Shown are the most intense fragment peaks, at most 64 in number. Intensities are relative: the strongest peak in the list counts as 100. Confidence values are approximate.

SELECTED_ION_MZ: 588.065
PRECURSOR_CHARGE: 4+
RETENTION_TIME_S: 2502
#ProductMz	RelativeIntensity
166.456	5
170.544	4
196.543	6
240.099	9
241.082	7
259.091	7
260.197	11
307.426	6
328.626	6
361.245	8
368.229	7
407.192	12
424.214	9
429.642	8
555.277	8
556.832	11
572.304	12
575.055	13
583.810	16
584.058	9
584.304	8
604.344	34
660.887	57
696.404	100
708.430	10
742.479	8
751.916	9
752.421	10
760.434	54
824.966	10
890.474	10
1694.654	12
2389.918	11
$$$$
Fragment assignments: 260.197 -> y2 +LK, 361.245 -> y3 +T, 708.430 -> y6 +ALY, 604.344 -> y10++, 660.887 -> y11++ +I, 696.404 -> y12++ +A, 760.434 -> y13++ +Q, 572.304 -> b5, 751.916 -> y13-NH3++, 368.229 -> b3-H2O, 555.277 -> b5-NH3, 583.810 -> precursor-NH3++++, 241.082 -> int(EE-H2O), 259.091 -> int(EE), 584.058 -> precursor-NH3++++ iso1, 752.421 -> y13-NH3++ iso1
Best candidate: KKEGEEEQAINRQTALYTLK (high)
Elemental formula: C101H169N29O35; Bond coverage: 8 of 19

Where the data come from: Organism: Homo sapiens. Enzymatic digestion was performed using trypsin. Fragmentation = HCD.